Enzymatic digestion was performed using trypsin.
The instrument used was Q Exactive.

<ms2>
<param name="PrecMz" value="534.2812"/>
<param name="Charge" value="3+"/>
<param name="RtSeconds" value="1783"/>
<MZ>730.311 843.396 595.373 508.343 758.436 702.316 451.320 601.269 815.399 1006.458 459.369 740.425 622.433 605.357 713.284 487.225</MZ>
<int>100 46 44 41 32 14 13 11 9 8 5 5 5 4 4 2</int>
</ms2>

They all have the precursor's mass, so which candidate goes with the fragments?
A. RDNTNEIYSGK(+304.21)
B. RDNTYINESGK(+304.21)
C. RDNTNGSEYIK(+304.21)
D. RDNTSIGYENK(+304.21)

Chosen: A (RDNTNEIYSGK(+304.21)). Matched fragment ions of the b and y series: 9 for A, 5 for B, 3 for C and 2 for D.

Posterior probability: 99%
Explained peaks:
  451.320 y1
  487.225 b4
  508.343 y2
  595.373 y3
  601.269 b5
  702.316 a6
  713.284 b6-NH3
  730.311 b6
  740.425 y4-H2O
  758.436 y4
  815.399 a7
  843.396 b7
  1006.458 b8